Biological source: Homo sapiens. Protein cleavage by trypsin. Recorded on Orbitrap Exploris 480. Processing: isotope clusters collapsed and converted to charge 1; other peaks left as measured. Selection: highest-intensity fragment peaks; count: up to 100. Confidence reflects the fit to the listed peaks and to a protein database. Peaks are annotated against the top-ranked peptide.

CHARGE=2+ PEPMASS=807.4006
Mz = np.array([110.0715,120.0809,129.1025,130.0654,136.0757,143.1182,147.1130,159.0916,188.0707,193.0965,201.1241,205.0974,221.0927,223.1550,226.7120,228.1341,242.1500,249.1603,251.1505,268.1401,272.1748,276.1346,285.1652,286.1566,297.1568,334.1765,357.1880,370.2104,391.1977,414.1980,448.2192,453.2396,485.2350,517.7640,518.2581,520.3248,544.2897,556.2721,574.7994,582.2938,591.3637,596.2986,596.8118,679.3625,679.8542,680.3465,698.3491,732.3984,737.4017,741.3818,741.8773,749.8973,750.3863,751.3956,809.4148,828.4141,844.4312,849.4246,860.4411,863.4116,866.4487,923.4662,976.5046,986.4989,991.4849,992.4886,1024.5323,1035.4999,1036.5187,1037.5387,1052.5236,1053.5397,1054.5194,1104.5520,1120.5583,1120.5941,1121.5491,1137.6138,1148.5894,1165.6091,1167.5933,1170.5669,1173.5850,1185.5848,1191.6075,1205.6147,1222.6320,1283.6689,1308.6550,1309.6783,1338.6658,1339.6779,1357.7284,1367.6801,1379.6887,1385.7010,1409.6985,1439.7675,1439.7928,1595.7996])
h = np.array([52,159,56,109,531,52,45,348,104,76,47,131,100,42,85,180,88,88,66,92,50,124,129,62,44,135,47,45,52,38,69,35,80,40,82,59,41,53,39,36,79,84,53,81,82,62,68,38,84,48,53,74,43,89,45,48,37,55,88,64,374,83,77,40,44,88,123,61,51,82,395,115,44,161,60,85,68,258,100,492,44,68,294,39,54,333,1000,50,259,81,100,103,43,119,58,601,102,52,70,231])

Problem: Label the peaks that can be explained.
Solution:
205.0974 y1 +W
276.1346 y2 +A
863.4116 y8
251.1505 b2 +HI
520.3248 b5 +VGI
591.3637 b6 +A
751.3956 b7 +C(cam)
453.2396 b9++ +GP
976.5046 b10 +A
1104.5520 b11 +Q
1191.6075 b12 +S
596.2986 b12++
1338.6658 b13 +F
1409.6985 b14 +A
1173.5850 b12-H2O
223.1550 a2
110.0715 imm. H
120.0809 imm. F
159.0916 imm. W
1339.6779 b13 isotope

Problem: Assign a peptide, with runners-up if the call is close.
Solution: HIVGIAC(cam)GPAQSFAW 99%

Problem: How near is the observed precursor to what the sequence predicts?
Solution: Calculated m/z 807.3983 implies an error of +2.9 ppm.